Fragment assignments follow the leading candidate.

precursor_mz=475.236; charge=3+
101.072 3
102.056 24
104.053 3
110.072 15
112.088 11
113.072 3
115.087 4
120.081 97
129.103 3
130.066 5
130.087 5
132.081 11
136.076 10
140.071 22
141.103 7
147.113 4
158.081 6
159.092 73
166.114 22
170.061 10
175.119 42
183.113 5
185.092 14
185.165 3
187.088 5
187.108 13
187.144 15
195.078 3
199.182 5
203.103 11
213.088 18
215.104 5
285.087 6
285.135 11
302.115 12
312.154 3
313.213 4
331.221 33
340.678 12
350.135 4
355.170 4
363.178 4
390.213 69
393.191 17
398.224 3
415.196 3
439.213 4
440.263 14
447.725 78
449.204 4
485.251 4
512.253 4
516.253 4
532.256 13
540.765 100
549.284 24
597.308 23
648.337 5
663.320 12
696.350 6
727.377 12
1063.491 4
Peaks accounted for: 175.119 = y1, 331.221 = y2, 166.114 = y2++, 340.678 = y5++, 390.213 = y6++, 447.725 = y7++, 540.765 = y8++, 597.308 = y9++, 516.253 = y4-NH3, 663.320 = y5-NH3, 439.213 = y7-NH3++, 1063.491 = y8-NH3, 532.256 = y8-NH3++, 213.088 = b2-H2O, 512.253 = b4-H2O, 102.056 = a1, 203.103 = a2, 187.108 = int(DV-CO), 215.104 = int(DV), 302.115 = int(WD), 350.135 = int(FSD), 415.196 = int(IWD), 449.204 = int(DVFS), 112.088 = Imm-R-NH3, 120.081 = Imm-F, 159.092 = Imm-W
Best hit: ETIWDVFSDRR (almost certain, 99%)
Modified residues: none | Chemical formula: C63H94N18O20 | Monoisotopic mass: 1422.6892 Da | Bond coverage: 7 of 10 | Protein's organism: Paracoccus denitrificans | Neutral mass: 1422.686 Da

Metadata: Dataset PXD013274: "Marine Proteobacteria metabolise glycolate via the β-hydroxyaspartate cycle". Sample: Paracoccus denitrificans PD1222. Sample details: strain: PD1222; material: cells; time: mid-exponential phase; extract: SDS lysate, tryptic peptides (SP3). The digestion used trypsin. Mass spectrometer used: Q Exactive.